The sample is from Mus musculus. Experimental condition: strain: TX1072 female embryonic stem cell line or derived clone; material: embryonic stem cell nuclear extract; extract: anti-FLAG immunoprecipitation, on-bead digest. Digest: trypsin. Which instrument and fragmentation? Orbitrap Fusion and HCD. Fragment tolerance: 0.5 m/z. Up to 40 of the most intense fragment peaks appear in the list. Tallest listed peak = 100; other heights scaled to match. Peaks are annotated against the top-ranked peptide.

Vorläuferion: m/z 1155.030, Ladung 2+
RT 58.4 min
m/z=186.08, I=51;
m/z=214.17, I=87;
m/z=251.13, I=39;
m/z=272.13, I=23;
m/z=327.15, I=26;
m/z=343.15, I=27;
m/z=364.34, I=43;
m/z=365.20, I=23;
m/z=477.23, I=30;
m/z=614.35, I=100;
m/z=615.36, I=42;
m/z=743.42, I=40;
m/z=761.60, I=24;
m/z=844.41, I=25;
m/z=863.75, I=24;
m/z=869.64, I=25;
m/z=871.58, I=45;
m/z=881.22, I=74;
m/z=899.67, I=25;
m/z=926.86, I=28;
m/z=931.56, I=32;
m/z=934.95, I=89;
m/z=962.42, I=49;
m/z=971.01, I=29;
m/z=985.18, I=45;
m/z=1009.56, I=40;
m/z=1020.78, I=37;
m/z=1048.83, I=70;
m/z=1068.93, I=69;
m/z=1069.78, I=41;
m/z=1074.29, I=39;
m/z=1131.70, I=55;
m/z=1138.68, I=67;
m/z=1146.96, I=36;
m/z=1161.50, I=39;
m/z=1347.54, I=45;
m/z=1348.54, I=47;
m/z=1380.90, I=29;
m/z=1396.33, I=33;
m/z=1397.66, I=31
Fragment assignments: 186.08: a2; 214.17: b2; 327.15: b3; 614.35: y5; 615.36: y5 isotope; 743.42: y6; 1048.83: y18++; 1348.54: b12
Leading candidate: NVIDGDLCEQFNSMEPNKQK
Chance of being right: 90%
Mods: none
Share of listed intensity explained: 27%
Bond coverage: 5 of 19
Organism: Mus musculus
Order not fixed by the main ion series: N1-V2, D4-N12, S13-M14, P16-K20